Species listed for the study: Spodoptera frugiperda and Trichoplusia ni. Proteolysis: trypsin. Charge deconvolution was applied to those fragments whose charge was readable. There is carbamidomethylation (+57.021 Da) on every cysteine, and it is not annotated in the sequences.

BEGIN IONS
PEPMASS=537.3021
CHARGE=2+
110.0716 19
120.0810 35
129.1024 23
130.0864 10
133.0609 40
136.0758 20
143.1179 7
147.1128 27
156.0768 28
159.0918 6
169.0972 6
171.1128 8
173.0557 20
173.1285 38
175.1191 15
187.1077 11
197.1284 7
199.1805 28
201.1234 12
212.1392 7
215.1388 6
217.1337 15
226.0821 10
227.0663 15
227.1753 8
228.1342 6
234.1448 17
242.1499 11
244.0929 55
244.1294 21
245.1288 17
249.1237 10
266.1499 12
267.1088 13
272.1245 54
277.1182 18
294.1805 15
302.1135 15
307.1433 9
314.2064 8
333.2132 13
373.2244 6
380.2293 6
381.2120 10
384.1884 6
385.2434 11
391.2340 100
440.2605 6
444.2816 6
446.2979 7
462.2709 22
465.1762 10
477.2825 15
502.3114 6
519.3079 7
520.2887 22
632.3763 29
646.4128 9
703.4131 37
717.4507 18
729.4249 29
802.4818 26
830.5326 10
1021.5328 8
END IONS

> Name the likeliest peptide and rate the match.
DGVVAGLAPFK
Chance of being right: 99%

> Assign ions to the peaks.
y3	391.2340
b3	272.1245
y7	703.4131
immonium F	120.0810
y6	632.3763
y1	147.1128
y8	802.4818
y1-H2O	129.1024
y4	462.2709
a3	244.1294
b2	173.0557
y2	294.1805
AGL internal	242.1499
y1-NH3	130.0864
VAG internal	228.1342
y3-H2O	373.2244